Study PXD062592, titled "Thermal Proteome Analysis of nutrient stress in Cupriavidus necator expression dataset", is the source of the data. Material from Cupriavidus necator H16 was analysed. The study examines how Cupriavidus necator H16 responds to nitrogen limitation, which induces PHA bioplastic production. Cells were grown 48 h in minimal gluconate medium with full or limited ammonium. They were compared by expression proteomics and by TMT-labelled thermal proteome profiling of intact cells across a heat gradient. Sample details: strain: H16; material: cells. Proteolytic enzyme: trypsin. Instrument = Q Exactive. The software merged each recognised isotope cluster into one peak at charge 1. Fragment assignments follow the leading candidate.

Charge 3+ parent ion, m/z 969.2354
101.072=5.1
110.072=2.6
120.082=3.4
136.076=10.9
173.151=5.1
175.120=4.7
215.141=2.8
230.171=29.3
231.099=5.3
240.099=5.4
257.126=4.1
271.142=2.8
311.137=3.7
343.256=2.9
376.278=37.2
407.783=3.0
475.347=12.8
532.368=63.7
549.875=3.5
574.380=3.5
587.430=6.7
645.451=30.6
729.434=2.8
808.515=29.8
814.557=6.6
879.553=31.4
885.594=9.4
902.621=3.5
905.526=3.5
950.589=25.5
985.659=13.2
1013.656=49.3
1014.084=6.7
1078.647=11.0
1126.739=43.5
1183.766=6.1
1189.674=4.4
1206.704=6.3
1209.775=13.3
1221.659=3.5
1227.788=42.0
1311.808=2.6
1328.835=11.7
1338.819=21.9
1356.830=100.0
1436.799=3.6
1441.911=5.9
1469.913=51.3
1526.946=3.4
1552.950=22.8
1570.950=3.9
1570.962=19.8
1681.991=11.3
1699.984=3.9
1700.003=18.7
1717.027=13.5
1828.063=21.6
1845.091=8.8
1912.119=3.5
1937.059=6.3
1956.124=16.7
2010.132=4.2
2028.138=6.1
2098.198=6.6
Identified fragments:
- 376.278: y_1 +K(+229.16)
- 475.347: y_2 +V
- 532.368: y_3 +G
- 645.451: y_4 +I
- 808.515: y_5 +Y
- 879.553: y_6 +A
- 950.589: y_7 +A
- 1078.647: y_8 +Q
- 1206.704: y_9 +Q
- 1436.799: y_11 +TE
- 587.430: b_1 +(+229.16)-K(+229.16)
- 814.557: b_3 +LN
- 407.783: b_3^2
- 885.594: b_4 +A
- 1013.656: b_5 +Q
- 1126.739: b_6 +L
- 1227.788: b_7 +T
- 1356.830: b_8 +E
- 1469.913: b_9 +L
- 1570.962: b_10 +T
- 1700.003: b_11 +E
- 1828.063: b_12 +Q
- 1956.124: b_13 +Q
- 1014.084: b_14^2 +A
- 2098.198: b_15 +A
- 1189.674: y_9-17
- 1209.775: b_7-18
- 1338.819: b_8-18
- 1552.950: b_10-18
- 1681.991: b_11-18
- 905.526: b_12-18^2
- 2010.132: b_14-17
- 985.659: a_5
- 1328.835: a_8
- 1441.911: a_9
- 215.141: LT internal
- 231.099: TE internal
- 257.126: QQ internal
- 271.142: QAA internal
- 101.072: immonium Q
- 136.076: immonium Y
- 230.171: cleaved tag
Rank 1: (+229.16)-K(+229.16)LNAQLTELTEQQAAYIGVK(+229.16)
Est. probability: 99%
Calculated monoisotopic mass: 2904.6893 Da | Error: -1.7 ppm | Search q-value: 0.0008 | From protein: Adenosylhomocysteinase (ahcY, Q0KF25) | Position in protein: 441-460 | Precursor neutral mass: 2904.684 Da